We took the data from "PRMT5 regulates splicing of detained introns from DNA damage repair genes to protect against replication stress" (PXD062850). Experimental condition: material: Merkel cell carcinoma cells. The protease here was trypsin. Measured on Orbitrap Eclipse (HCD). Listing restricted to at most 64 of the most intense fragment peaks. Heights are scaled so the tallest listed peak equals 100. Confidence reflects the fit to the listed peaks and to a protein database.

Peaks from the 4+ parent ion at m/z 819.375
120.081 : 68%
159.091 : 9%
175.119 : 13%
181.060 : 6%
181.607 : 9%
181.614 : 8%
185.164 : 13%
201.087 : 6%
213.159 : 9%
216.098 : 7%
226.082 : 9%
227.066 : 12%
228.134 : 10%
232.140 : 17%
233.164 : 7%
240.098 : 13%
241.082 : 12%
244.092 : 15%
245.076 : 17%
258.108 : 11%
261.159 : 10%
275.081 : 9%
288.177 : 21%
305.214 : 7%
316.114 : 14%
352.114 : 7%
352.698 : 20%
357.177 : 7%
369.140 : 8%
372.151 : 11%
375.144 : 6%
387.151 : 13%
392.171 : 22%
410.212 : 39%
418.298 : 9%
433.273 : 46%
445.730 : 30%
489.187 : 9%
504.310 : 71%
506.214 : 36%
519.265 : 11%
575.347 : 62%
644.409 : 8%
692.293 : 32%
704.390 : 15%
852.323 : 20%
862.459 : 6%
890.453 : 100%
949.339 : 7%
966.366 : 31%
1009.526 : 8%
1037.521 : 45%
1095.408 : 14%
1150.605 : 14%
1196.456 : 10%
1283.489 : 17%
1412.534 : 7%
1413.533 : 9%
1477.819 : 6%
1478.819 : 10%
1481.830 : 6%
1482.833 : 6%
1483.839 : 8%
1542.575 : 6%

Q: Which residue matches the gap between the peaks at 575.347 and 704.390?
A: The residue matching the gap of 129.043 is glutamate (E), residue mass 129.043.

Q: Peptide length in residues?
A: Residues: 25.

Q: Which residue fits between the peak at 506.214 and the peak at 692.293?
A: It works out to 186.079, which fits tryptophan (W) (residue mass 186.079).

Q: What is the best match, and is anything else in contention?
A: [+304.2071]-QAAEDAFLVINEQEESTENC[+57.0215]WNC[+57.0215]GR
ID confidence: firm

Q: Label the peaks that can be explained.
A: 890.453 b6; 504.310 b2; 120.081 immonium F; 575.347 b3; 433.273 b1; 1037.521 b7; 506.214 y4; 692.293 y5; 966.366 y7; 392.171 y3; 852.323 y6; 1283.489 y10; 245.076 internal ED; 232.140 y2; 244.092 internal NE; 704.390 b4; 1150.605 b8; 316.114 internal AED; 1095.408 y8; 240.098 internal EQ-H2O; 185.164 internal LV-CO; 175.119 y1; 387.151 internal EQE; 227.066 internal ED-H2O; 258.108 internal EQ; 372.151 internal NEQ; 1196.456 y9; 228.134 internal IN; 261.159 internal FL; 275.081 internal NC[+57.0215]; 159.091 immonium W; 213.159 internal LV; 489.187 y4-NH3; 226.082 internal NE-H2O; 1413.533 y11 isotope; 369.140 internal EQE-H2O; 1009.526 a7; 949.339 y7-NH3; 357.177 internal INE; 233.164 internal FL-CO; 1412.534 y11; 305.214 intact tag; 216.098 internal NE-CO; 201.087 internal AE; 375.144 y3-NH3; 862.459 a6